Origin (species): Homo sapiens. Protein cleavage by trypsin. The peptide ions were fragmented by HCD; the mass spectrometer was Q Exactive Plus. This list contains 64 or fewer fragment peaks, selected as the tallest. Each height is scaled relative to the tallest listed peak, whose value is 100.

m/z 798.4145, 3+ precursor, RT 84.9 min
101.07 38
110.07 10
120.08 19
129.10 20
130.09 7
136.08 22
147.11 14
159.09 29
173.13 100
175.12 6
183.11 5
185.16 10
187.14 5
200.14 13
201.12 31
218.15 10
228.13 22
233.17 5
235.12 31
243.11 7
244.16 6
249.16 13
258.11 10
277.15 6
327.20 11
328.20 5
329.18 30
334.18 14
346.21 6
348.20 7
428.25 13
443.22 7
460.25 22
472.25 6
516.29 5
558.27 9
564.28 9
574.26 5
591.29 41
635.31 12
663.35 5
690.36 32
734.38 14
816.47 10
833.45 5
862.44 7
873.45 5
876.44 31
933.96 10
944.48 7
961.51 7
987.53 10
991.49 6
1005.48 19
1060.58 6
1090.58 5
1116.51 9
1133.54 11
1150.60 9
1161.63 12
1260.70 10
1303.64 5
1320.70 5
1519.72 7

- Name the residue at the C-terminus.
  Lysine, symbol K.

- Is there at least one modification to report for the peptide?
  Negative.

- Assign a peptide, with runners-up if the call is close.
  TVQVVPHITDAVQEWVMNQAK (99%)

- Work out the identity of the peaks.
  {"101.07": "Imm-Q", "110.07": "Imm-H", "129.10": "y1-H2O", "130.09": "y1-NH3", "147.11": "y1", "159.09": "Imm-W", "173.13": "a2", "183.11": "b2-H2O", "200.14": "y2-H2O", "201.12": "b2", "218.15": "y2", "228.13": "internal VQ", "235.12": "internal PH", "243.11": "internal NQ", "258.11": "internal QE", "327.20": "internal VQV", "328.20": "y3-H2O", "329.18": "b3", "346.21": "y3", "348.20": "internal PHI", "428.25": "b4", "443.22": "y4-NH3", "460.25": "y4", "558.27": "y9-H2O++", "564.28": "internal PHITD", "574.26": "y5-NH3", "591.29": "y5", "635.31": "internal PHITDA", "690.36": "y6", "876.44": "y7", "933.96": "y16++", "1005.48": "y8", "1090.58": "b10", "1116.51": "y9-NH3", "1133.54": "y9", "1161.63": "b11", "1260.70": "b12", "1303.64": "y11", "1519.72": "y13"}

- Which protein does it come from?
  CTP synthase 2 (CTPS2, Q9NRF8), residues 110 to 130.

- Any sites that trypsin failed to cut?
  There are none.

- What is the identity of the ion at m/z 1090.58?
  The peak at m/z 1090.58 comes from b10, that is, the first 10 residues (TVQVVPHITD), charge 1+.

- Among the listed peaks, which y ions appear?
  y1, y2, y3, y4, y5, y6, y7, y8, y9, y11, y13 and y16.